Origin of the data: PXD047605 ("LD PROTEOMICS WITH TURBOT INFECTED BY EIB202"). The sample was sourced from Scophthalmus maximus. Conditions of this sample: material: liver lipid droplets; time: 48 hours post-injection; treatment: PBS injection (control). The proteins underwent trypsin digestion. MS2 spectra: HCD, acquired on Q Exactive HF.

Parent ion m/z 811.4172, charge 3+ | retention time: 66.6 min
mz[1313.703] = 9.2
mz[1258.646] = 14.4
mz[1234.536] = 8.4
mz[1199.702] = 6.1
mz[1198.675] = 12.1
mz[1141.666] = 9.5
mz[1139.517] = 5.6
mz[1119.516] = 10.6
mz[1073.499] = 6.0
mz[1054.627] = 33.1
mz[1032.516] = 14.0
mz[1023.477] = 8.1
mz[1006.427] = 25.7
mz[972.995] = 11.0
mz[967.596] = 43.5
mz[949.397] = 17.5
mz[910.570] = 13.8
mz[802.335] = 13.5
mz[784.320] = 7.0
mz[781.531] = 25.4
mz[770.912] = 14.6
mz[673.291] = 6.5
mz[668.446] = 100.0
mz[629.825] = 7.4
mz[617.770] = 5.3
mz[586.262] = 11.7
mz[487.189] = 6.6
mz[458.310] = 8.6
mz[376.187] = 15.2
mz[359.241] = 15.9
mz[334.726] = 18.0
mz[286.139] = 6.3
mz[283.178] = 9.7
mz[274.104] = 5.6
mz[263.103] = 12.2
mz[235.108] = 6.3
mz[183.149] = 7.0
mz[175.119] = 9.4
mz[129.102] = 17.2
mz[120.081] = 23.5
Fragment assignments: y1 +R at 175.119, y3 +AI at 359.241, y4 +V at 458.310, y6 +PL at 668.446, y6++ at 334.726, y7 +L at 781.531, y8 +E at 910.570, y9 +G at 967.596, y10 +S at 1054.627, y11 +S at 1141.666, y12 +G at 1198.675, y13 +D at 1313.703, b2 +FS at 235.108, b4 +HD at 487.189, b5 +V at 586.262, b6 +S at 673.291, b7 +E at 802.335, b8 +F at 949.397, b9 +G at 1006.427, b10 +L at 1119.516, b11 +D at 1234.536, b11++ at 617.770, b7-H2O at 784.320, int(SGE) at 274.104, int(GLD) at 286.139, immonium F at 120.081
Proposed peptide: FSHDVSEFGLDGSSGELPLVAIR
ID confidence: fairly high, 90%
Explained intensity: 75% | Bond coverage: 18 of 22 | Precursor neutral mass: 2431.230 Da | Specificity: one end was not made by the enzyme